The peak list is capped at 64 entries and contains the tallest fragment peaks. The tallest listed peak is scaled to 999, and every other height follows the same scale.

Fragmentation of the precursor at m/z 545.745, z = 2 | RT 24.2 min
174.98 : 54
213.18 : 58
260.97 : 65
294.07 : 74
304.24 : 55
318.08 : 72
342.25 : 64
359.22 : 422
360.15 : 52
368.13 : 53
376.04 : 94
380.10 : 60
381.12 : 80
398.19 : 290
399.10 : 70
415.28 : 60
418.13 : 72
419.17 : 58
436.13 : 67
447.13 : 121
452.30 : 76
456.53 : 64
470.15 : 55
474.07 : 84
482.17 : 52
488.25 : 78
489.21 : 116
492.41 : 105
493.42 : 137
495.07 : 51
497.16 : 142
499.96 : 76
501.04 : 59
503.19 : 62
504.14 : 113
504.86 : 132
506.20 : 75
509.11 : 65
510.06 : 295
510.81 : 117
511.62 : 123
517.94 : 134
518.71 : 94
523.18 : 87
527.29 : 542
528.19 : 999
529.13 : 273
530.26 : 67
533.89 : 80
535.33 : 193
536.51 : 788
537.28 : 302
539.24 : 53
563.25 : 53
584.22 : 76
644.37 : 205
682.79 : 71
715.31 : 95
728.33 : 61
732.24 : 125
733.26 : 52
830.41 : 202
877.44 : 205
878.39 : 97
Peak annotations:
174.98: y(1) +R
359.22: y(3) +PS
488.25: y(4) +E
644.37: y(6) +VG
715.31: y(7) +A
830.41: y(8) +D
260.97: b(2) +ME
376.04: b(3) +D
447.13: b(4) +A
732.24: b(7) +VGE
342.25: y(3)-17
470.15: y(4)-18
527.29: y(5)-18
528.19: b(5)-18 or y(5)-17
536.51: prec-18(2+)
360.15: y(3) 13C
733.26: b(7) 13C
First choice: MEDAVGEPSR
Confidence in the match: firm
Other contenders: none found
Calculated monoisotopic mass: 1089.4761 Da
Explained intensity: 45%
Precursor neutral mass: 1089.475 Da

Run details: For digestion, trypsin was used. The experiment used CID for fragmentation. Low-resolution MS/MS; allow 0.5 m/z on fragment masses.